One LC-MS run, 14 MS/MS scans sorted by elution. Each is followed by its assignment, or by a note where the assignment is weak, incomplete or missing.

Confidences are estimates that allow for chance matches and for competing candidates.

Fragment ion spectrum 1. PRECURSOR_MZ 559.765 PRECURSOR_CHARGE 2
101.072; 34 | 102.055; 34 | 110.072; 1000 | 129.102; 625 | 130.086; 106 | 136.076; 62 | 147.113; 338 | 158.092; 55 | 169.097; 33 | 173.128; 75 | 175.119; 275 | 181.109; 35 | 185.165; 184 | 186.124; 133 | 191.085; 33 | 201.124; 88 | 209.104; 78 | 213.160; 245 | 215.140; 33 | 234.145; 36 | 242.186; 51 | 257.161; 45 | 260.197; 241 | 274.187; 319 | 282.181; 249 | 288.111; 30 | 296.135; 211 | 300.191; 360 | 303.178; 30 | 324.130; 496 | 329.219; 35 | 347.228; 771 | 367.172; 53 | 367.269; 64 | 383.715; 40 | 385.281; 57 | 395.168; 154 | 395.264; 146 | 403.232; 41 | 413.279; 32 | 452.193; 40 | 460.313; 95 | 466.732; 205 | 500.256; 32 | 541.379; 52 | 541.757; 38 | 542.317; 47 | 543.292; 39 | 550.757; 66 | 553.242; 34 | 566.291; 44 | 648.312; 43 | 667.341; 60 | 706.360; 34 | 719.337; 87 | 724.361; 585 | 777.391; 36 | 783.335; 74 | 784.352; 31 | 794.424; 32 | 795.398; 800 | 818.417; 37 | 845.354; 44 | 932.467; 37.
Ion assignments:
* 175.119 = y1
* 274.187 = y2
* 403.232 = y3
* 566.291 = y4
* 667.341 = y5
* 724.361 = y6
* 795.398 = y7
* 932.467 = y8
* 466.732 = y8(2+)
* 324.130 = b3
* 395.168 = b4
* 452.193 = b5
* 553.242 = b6
* 158.092 = y1-NH3
* 257.161 = y2-NH3
* 706.360 = y6-H2O
* 777.391 = y7-H2O
* 296.135 = a3
* 367.172 = a4
* 550.757 = p-H2O(2+)
* 181.109 = internal-AH-CO
* 209.104 = internal-AH
* 102.055 = immonium E
* 110.072 = immonium H
* 136.076 = immonium Y
Leading candidate: [+27.9949]-SAHAGTYEVR [0.65] or S[+27.9949]AHAGTYEVR [0.25]
The doubt is over which residue is modified.
Species: Mus musculus

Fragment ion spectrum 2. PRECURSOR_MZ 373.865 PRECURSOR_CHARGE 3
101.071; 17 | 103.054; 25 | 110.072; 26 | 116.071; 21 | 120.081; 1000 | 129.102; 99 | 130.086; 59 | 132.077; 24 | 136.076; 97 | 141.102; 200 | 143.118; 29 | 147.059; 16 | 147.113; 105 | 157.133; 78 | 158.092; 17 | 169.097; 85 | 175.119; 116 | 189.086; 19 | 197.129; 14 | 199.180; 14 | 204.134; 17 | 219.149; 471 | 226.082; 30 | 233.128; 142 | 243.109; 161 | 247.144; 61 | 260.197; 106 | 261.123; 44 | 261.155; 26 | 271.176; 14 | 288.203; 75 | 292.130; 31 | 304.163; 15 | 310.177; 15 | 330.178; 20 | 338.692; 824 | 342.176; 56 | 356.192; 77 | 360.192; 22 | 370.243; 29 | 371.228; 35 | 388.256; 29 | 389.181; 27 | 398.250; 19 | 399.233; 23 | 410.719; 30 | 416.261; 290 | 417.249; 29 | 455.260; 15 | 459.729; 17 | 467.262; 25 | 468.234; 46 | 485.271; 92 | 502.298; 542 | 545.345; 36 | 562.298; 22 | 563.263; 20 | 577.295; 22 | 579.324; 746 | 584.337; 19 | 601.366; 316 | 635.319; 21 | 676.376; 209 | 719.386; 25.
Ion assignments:
* 175.119 = y1
* 304.163 = y2
* 417.249 = y3
* 545.345 = y4
* 719.386 = y5
* 360.192 = y5(2+)
* 410.719 = y6(2+)
* 468.234 = y7(2+)
* 158.092 = y1-NH3
* 399.233 = y3-H2O
* 459.729 = y7-NH3(2+)
* 157.133 = a2
Leading candidate: ALDTC[+71.0371]KIER [0.40]

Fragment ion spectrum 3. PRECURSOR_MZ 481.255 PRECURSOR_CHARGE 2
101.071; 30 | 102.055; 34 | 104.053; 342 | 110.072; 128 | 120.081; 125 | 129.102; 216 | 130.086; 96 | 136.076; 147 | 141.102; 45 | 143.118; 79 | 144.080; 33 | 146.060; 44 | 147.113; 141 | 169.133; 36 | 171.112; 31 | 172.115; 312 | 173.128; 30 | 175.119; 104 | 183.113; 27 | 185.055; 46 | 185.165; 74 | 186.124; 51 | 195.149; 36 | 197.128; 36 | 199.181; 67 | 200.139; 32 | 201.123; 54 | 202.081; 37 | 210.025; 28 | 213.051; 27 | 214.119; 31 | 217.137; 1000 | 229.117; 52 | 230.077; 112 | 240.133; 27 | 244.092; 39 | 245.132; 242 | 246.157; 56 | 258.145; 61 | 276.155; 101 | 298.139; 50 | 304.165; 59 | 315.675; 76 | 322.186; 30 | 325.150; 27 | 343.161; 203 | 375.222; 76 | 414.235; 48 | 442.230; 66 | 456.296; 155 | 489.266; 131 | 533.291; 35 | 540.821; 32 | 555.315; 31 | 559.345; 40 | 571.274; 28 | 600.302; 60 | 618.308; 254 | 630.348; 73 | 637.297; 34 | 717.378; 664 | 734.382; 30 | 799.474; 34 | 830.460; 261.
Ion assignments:
* 147.113 = y1
* 276.155 = y2
* 375.222 = y3
* 489.266 = y4
* 618.308 = y5
* 717.378 = y6
* 830.460 = y7
* 245.132 = b2
* 129.102 = y1-H2O
* 130.086 = y1-NH3
* 258.145 = y2-H2O
* 600.302 = y5-H2O
* 217.137 = a2
* 186.124 = internal-NV-CO
* 201.123 = internal-VE-CO
* 214.119 = internal-NV
* 229.117 = internal-VE
* 244.092 = internal-EN
* 325.150 = internal-VEN-H2O
* 343.161 = internal-VEN
* 442.230 = internal-VENV
* 102.055 = immonium E
* 104.053 = immonium M
Leading candidate: MLVENVEK [0.99]
Species: Mus musculus

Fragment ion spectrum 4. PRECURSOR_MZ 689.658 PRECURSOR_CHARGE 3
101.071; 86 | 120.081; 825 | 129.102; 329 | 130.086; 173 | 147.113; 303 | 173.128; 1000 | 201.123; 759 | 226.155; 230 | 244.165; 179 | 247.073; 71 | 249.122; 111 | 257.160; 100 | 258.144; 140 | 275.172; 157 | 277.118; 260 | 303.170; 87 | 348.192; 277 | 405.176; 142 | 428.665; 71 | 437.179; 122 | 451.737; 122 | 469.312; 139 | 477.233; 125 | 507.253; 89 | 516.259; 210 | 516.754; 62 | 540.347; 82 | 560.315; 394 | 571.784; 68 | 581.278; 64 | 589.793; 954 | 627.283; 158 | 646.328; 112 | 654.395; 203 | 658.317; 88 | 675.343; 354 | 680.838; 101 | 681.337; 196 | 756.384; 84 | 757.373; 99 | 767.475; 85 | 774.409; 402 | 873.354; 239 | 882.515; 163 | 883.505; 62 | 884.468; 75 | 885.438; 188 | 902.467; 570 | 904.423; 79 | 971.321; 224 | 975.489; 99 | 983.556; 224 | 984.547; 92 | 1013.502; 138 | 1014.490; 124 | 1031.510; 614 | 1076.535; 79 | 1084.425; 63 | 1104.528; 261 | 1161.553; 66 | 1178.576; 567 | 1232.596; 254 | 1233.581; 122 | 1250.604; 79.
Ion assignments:
* 147.113 = y1
* 244.165 = y2
* 469.312 = y4
* 540.347 = y5
* 654.395 = y6
* 767.475 = y7
* 882.515 = y8
* 983.556 = y9
* 971.321 = b8
* 1084.425 = b9
* 129.102 = y1-H2O
* 130.086 = y1-NH3
* 226.155 = y2-H2O
* 627.283 = b6-H3PO4
* 873.354 = b8-H3PO4
* 437.179 = b8-H3PO4(2+)
* 101.071 = immonium Q
Leading candidate: GRSES[+79.9663]QMDITDINAPKPK [0.50] or GRS[+79.9663]ESQMDITDINAPKPK [0.45]
The doubt is over which residue is modified.
Species: Mus musculus

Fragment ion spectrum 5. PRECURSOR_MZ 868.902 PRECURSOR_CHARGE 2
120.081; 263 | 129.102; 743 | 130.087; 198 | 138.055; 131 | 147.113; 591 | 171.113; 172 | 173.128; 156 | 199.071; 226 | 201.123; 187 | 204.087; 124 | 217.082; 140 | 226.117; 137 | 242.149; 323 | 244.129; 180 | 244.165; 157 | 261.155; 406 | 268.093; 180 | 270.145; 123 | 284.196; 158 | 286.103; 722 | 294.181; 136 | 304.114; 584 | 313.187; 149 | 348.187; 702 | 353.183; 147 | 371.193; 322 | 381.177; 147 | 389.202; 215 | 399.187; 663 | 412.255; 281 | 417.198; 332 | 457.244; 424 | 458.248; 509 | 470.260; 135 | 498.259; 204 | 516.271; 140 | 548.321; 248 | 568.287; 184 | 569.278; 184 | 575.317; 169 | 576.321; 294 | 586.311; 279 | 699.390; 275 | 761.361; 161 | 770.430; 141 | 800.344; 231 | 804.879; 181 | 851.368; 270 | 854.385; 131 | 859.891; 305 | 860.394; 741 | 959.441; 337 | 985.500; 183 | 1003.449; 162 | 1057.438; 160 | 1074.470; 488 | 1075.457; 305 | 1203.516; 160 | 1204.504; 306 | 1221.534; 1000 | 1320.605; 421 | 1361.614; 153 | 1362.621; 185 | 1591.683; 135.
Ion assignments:
* 147.113 = y1
* 261.155 = y2
* 348.187 = y3
* 1074.470 = y10
* 1221.534 = y11
* 1320.605 = y12
* 217.082 = b2
* 304.114 = b3
* 417.198 = b4
* 516.271 = b5
* 800.344 = b7
* 129.102 = y1-H2O
* 130.087 = y1-NH3
* 244.129 = y2-NH3
* 1057.438 = y10-NH3
* 1203.516 = y11-H2O
* 1204.504 = y11-NH3
* 199.071 = b2-H2O
* 286.103 = b3-H2O
* 399.187 = b4-H2O
* 498.259 = b5-H2O
* 389.202 = a4
* 859.891 = p-H2O(2+)
* 860.394 = p-NH3(2+)
* 173.128 = internal-SL-CO
* 201.123 = internal-SL
* 120.081 = immonium F
Leading candidate: ESSLVFDSQSSSISNK, carrying a sodium ion in place of a proton (+21.982 Da) at an undetermined site [0.90]
Species: Mus musculus

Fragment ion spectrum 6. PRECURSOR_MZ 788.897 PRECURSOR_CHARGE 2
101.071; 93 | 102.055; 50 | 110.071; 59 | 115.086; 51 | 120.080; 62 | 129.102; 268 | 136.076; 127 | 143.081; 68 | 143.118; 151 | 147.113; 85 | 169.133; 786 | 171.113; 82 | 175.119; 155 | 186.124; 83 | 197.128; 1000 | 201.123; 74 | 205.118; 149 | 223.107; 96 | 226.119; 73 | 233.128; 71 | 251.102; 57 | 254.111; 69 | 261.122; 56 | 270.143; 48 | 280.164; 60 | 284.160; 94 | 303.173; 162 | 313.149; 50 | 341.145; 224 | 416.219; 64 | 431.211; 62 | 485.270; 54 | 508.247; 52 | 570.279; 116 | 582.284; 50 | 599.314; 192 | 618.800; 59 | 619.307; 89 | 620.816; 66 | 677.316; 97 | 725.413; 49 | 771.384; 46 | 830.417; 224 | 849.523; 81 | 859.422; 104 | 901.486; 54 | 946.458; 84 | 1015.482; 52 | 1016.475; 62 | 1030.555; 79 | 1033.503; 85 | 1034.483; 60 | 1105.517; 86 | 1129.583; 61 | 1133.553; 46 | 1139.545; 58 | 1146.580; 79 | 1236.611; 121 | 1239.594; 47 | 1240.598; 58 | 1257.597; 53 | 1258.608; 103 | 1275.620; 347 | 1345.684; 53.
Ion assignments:
* 205.118 = y2
* 431.211 = y4
* 171.113 = b2
* 485.270 = b5
* 599.314 = b6
* 859.422 = b8
* 946.458 = b9
* 1033.503 = b10
* 1146.580 = b11
* 1275.620 = b12
* 284.160 = y3-H2O
* 582.284 = b6-NH3
* 1015.482 = b10-H2O
* 1016.475 = b10-NH3
* 508.247 = b10-H2O(2+)
* 1257.597 = b12-H2O
* 1258.608 = b12-NH3
* 143.118 = a2
* 341.145 = internal-ENP
* 677.316 = internal-PYSSLE
* 102.055 = immonium E
* 136.076 = immonium Y
Leading candidate: GIGKENPYSSLEPVS [0.99]

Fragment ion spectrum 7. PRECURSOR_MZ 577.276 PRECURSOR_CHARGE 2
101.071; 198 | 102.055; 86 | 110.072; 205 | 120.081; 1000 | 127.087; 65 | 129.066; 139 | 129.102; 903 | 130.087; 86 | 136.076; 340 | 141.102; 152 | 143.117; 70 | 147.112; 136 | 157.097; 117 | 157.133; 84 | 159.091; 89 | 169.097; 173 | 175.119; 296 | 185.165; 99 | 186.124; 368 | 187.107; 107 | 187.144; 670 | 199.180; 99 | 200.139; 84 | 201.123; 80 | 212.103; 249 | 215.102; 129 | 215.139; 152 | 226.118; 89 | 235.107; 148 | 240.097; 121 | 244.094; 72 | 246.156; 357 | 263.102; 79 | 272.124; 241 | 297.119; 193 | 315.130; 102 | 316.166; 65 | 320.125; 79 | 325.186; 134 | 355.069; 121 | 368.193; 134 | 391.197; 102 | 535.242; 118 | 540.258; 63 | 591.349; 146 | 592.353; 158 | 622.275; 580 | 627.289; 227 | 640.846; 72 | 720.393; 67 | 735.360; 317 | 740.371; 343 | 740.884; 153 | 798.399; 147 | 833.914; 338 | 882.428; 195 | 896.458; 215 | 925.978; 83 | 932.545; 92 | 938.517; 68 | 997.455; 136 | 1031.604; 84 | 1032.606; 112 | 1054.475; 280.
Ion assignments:
* 175.119 = y1
* 535.242 = y3
* 622.275 = y4
* 735.360 = y5
* 882.428 = y6
* 997.455 = y7
* 1054.475 = y8
* 157.097 = b2
* 272.124 = b3
* 129.102 = a2
* 320.125 = internal-GDF
* 120.081 = immonium F
* 159.091 = immonium W
Leading candidate: VGDFLSWC[+71.0371]R [0.70]

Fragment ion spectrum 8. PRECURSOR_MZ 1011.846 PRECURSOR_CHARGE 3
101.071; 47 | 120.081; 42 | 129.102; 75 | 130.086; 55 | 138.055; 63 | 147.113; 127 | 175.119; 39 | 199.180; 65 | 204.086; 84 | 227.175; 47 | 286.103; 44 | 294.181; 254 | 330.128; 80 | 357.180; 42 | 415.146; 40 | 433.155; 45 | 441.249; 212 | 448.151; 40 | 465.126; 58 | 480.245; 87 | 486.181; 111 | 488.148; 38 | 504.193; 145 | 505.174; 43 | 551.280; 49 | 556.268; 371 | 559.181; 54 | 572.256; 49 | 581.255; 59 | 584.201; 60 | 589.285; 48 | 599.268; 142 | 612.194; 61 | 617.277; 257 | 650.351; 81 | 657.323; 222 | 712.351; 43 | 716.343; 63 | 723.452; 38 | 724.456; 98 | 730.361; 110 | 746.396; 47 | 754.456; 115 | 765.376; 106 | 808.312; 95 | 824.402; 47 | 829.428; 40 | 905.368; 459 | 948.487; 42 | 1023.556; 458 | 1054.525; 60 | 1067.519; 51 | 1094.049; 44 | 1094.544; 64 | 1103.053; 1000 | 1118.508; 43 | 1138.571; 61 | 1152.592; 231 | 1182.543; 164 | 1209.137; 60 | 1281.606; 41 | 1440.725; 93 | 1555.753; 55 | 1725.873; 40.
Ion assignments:
* 175.119 = y1
* 754.456 = y7
* 1023.556 = y10
* 1440.725 = y13
* 1555.753 = y14
* 1725.873 = y16
* 1103.053 = y21(2+)
* 1152.592 = y22(2+)
* 1209.137 = y23(2+)
* 433.155 = b4
* 504.193 = b5
* 617.277 = b6
* 730.361 = b7
* 829.428 = b8
* 1138.571 = b11
* 1094.049 = y21-H2O(2+)
* 1094.544 = y21-NH3(2+)
* 286.103 = b3-H2O
* 415.146 = b4-H2O
* 486.181 = b5-H2O
* 599.268 = b6-H2O
* 712.351 = b7-H2O
* 589.285 = a6
* 199.180 = internal-LI-CO
* 227.175 = internal-LI
* 294.181 = internal-VPP
* 330.128 = internal-EEA
* 480.245 = internal-PPDAV
* 551.280 = internal-PPDAVA
* 101.071 = immonium Q
Leading candidate: SSEEALIVPPDAVAVDC[+57.0215]K[+14.0157]DPGDVVPVGQR [0.50] or SSEEALIVPPDAVAVDC[+57.0215]KD[+14.0157]PGDVVPVGQR [0.35] or SSEEALIVPPDAVAVD[+14.0157]C[+57.0215]KDPGDVVPVGQR [0.05]
The doubt is over which residue is modified.
Species: Mus musculus

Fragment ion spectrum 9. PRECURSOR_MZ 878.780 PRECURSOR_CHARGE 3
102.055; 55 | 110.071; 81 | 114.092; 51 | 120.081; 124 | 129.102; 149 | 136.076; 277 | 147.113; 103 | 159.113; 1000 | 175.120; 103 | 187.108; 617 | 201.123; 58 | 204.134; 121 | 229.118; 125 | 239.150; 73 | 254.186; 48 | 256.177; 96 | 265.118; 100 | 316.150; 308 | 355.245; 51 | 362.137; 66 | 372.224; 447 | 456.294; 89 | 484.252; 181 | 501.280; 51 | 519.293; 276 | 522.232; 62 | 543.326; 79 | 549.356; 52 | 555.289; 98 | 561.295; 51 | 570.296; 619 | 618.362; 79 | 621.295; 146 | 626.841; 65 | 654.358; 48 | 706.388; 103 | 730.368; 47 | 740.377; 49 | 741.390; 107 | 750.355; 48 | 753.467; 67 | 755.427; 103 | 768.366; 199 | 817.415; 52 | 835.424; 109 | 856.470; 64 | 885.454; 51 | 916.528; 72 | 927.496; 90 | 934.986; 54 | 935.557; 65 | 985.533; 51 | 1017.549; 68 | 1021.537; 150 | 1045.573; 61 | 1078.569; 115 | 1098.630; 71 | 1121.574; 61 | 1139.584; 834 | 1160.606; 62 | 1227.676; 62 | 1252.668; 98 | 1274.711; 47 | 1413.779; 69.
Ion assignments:
* 147.113 = y1
* 204.134 = y2
* 372.224 = y4
* 519.293 = y5
* 618.362 = y6
* 755.427 = y7
* 856.470 = y8
* 1139.584 = y11
* 570.296 = y11(2+)
* 1252.668 = y12
* 626.841 = y12(2+)
* 885.454 = y16(2+)
* 934.986 = y17(2+)
* 1078.569 = y20(2+)
* 187.108 = b2
* 316.150 = b3
* 1021.537 = b9
* 129.102 = y1-H2O
* 1121.574 = y11-H2O
* 561.295 = y11-H2O(2+)
* 159.113 = a2
* 201.123 = internal-TV
* 229.118 = internal-VE
* 256.177 = internal-VR
* 355.245 = internal-VVR
* 362.137 = internal-PIC[+47.9847]
* 456.294 = internal-TVVR
* 522.232 = internal-PDATH
* 621.295 = internal-PDATHV
* 102.055 = immonium E
* 110.071 = immonium H
* 120.081 = immonium F
* 136.076 = immonium Y
Leading candidate: SVEYSTVVRPIC[+47.9847]LPDATHVFPAGK [0.85]
Species: Mus musculus

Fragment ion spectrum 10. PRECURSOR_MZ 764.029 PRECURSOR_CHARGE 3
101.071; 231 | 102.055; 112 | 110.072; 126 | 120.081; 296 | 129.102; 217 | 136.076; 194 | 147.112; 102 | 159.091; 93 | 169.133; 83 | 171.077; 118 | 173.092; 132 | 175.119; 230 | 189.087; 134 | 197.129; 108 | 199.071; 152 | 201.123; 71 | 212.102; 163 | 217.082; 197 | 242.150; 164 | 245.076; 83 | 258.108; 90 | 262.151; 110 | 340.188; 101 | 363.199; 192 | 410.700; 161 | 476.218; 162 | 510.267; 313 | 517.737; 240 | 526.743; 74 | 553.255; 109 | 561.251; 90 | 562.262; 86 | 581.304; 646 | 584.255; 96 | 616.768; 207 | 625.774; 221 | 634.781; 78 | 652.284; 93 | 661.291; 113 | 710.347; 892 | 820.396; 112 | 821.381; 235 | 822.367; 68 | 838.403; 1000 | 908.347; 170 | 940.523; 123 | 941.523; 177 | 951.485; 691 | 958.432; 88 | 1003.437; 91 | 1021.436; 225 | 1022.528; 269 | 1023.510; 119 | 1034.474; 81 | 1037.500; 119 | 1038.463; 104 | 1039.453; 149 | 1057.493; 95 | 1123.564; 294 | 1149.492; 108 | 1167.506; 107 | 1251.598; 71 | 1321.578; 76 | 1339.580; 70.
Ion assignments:
* 175.119 = y1
* 262.151 = y2
* 363.199 = y3
* 510.267 = y4
* 581.304 = y5
* 710.347 = y6
* 838.403 = y7
* 951.485 = y8
* 1022.528 = y9
* 1123.564 = y10
* 1037.500 = y18(2+)
* 217.082 = b2
* 1039.453 = b9
* 1167.506 = b10
* 584.255 = b10(2+)
* 634.781 = b11(2+)
* 1339.580 = b12
* 820.396 = y7-H2O
* 821.381 = y7-NH3
* 410.700 = y7-H2O(2+)
* 199.071 = b2-H2O
* 908.347 = b8-H2O
* 1021.436 = b9-H2O
* 1149.492 = b10-H2O
* 625.774 = b11-H2O(2+)
* 1321.578 = b12-H2O
* 661.291 = b12-H2O(2+)
* 102.055 = a1
* 189.087 = a2
* 173.092 = internal-TA
* 201.123 = internal-SL
* 242.150 = internal-LQ
* 258.108 = internal-QE
* 101.071 = immonium Q
* 110.072 = immonium H
* 120.081 = immonium F
* 136.076 = immonium Y
Leading candidate: ESPYD[-18.0106]HQSLQTALQEAFTSR [0.60] or ESPYDHQS[-18.0106]LQTALQEAFTSR [0.25]
The doubt is over which residue is modified.
Species: Mus musculus

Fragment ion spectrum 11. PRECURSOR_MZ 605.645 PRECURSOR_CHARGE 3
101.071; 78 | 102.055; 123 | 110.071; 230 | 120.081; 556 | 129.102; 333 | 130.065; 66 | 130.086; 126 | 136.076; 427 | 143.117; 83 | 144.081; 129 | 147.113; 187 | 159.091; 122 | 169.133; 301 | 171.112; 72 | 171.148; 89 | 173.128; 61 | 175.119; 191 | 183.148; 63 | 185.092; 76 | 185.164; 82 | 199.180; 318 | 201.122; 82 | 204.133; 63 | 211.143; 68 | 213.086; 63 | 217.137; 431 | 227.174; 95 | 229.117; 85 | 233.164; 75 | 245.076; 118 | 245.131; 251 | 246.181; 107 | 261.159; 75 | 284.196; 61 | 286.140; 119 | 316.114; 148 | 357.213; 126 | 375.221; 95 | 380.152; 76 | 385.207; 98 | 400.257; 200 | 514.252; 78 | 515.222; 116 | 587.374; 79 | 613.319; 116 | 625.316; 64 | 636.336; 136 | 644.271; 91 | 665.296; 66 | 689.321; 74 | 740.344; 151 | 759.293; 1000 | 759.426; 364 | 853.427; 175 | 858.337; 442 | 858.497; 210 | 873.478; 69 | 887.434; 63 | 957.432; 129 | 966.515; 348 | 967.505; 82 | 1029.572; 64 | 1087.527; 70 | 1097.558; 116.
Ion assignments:
* 147.113 = y1
* 246.181 = y2
* 375.221 = y3
* 587.374 = y5
* 759.426 = y7
* 858.497 = y8
* 515.222 = b5
* 644.271 = b6
* 759.293 = b7
* 957.432 = b9
* 129.102 = y1-H2O
* 130.086 = y1-NH3
* 357.213 = y3-H2O
* 286.140 = internal-GDL
* 316.114 = internal-AED
* 385.207 = internal-VGDL
* 102.055 = immonium E
Leading candidate: M[+15.9949]S[-18.0106]INAEDVVVGDLVEVK [0.50] or M[+15.9949]SINAED[-18.0106]VVVGDLVEVK [0.25] or M[+15.9949]SINAE[-18.0106]DVVVGDLVEVK [0.10]
The doubt is over which residue is modified.
Species: Mus musculus

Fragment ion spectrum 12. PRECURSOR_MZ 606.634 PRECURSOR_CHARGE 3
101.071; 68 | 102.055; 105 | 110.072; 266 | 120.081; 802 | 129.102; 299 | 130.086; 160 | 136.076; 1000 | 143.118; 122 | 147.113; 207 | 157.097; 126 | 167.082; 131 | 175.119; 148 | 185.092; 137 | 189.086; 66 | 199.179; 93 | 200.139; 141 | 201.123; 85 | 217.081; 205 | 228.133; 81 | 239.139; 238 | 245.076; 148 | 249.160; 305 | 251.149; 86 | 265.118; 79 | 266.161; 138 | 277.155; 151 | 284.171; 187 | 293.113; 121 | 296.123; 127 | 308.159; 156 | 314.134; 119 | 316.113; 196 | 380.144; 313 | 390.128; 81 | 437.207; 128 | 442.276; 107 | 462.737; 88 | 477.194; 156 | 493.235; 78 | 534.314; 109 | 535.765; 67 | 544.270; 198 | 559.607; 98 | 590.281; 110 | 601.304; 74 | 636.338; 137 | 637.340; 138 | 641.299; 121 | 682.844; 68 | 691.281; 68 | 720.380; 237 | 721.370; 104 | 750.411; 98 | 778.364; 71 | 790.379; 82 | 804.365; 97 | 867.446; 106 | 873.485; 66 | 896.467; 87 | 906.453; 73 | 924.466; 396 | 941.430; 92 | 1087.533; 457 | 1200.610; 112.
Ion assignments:
* 147.113 = y1
* 284.171 = y2
* 534.314 = y4
* 720.380 = y6
* 867.446 = y7
* 924.466 = y8
* 462.737 = y8(2+)
* 1087.533 = y9
* 544.270 = y9(2+)
* 1200.610 = y10
* 790.379 = y13(2+)
* 559.607 = y14(3+)
* 239.139 = b2
* 129.102 = y1-H2O
* 130.086 = y1-NH3
* 266.161 = y2-H2O
* 906.453 = y8-H2O
* 308.159 = b3-H2O
* 437.207 = b4-H2O
* 157.097 = internal-PS-CO
* 167.082 = internal-PS-H2O
* 185.092 = internal-PS
* 189.086 = internal-SE-CO
* 217.081 = internal-SE
* 249.160 = internal-YI-CO
* 251.149 = internal-HI
* 265.118 = internal-EY-CO
* 277.155 = internal-YI
* 293.113 = internal-EY
* 296.123 = internal-PSE-H2O
* 314.134 = internal-PSE
* 380.144 = internal-SEY
* 477.194 = internal-PSEY
* 590.281 = internal-PSEYI
* 102.055 = immonium E
* 110.072 = immonium H
* 120.081 = immonium F
* 136.076 = immonium Y
Leading candidate: [+27.9949]-LPSEYIYGFGEHIHK [0.80]

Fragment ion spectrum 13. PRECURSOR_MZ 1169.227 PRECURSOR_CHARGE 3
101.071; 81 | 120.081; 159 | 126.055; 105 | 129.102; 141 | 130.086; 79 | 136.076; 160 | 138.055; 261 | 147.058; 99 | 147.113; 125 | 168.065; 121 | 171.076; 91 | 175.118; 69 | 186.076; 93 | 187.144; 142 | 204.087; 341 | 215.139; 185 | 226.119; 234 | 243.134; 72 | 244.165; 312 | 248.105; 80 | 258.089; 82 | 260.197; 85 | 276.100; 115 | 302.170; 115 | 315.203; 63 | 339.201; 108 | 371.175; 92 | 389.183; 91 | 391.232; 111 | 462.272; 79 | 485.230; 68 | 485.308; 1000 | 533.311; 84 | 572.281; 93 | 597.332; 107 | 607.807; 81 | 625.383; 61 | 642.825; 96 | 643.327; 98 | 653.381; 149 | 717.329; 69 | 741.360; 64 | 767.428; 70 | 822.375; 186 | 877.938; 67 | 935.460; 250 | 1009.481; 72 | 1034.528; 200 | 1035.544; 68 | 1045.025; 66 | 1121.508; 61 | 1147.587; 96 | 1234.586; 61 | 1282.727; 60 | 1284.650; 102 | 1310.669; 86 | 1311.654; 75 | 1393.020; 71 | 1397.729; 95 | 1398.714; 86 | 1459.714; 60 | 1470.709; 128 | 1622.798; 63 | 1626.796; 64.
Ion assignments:
* 147.113 = y1
* 244.165 = y2
* 391.232 = y3
* 462.272 = y4
* 533.311 = y5
* 822.375 = y7
* 935.460 = y8
* 1034.528 = y9
* 1310.669 = y11
* 1470.709 = y12
* 1626.796 = y14
* 877.938 = y15(2+)
* 276.100 = b2
* 389.183 = b3
* 717.329 = b7
* 1622.798 = b14
* 129.102 = y1-H2O
* 130.086 = y1-NH3
* 258.089 = b2-H2O
* 371.175 = b3-H2O
* 1009.481 = b18-H2O(2+)
* 147.058 = a1
* 248.105 = a2
* 101.071 = immonium Q
* 120.081 = immonium F
* 136.076 = immonium Y
Leading candidate: C[+71.0371]TLEAGAMTFHYIIEQGVC[+57.0215]YLVLC[+57.0215]EAAFPK [0.75]

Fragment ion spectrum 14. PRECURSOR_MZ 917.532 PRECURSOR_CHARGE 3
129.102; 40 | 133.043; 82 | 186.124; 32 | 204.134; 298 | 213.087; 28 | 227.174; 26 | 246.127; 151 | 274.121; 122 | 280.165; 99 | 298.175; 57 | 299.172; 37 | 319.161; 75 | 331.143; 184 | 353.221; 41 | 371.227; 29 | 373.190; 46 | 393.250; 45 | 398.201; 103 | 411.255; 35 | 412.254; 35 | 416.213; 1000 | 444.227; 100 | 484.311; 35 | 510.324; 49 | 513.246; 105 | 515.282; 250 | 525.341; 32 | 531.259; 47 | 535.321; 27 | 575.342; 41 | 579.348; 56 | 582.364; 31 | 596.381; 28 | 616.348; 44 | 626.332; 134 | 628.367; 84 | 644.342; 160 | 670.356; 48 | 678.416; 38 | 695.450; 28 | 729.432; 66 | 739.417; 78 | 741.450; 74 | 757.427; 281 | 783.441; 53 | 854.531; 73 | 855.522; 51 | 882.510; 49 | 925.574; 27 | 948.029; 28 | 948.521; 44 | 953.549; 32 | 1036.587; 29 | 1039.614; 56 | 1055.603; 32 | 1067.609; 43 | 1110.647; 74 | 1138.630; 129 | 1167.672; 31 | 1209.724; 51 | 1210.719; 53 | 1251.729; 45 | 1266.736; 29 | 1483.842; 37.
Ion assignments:
* 204.134 = y2
* 319.161 = y3
* 416.213 = y4
* 515.282 = y5
* 628.367 = y6
* 741.450 = y7
* 371.227 = y7(2+)
* 854.531 = y8
* 925.574 = y9
* 1039.614 = y10
* 1110.647 = y11
* 1209.724 = y12
* 274.121 = b2
* 331.143 = b3
* 444.227 = b4
* 531.259 = b5
* 644.342 = b6
* 757.427 = b7
* 1167.672 = b11
* 1266.736 = b12
* 129.102 = y1-H2O
* 186.124 = y2-H2O
* 398.201 = y4-H2O
* 882.510 = y17-H2O(2+)
* 513.246 = b5-H2O
* 626.332 = b6-H2O
* 739.417 = b7-H2O
* 1036.587 = b10-H2O
* 133.043 = a1
* 246.127 = a2
* 616.348 = a6
* 729.432 = a7
* 213.087 = internal-PD
* 227.174 = internal-LI
* 280.165 = internal-PLS-H2O
* 298.175 = internal-PLS
* 299.172 = internal-NAL
* 373.190 = internal-LVC[+57.0215]
* 412.254 = internal-NALL
* 670.356 = internal-PLSLVC[+57.0215]
* 1210.719 = y12+i
Leading candidate: C[+57.0215]LGLSLIPLSLVC[+57.0215]IVANALLLVPDGK via the M+2 peak [0.99]
Species: Mus musculus

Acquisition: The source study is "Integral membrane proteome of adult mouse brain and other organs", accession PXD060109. The sample was obtained from Mus musculus. Conditions of this sample: genotype: wild type; material: intestine; extract: integral membrane fraction (carbonate-extracted); time: adult. Enzyme: trypsin.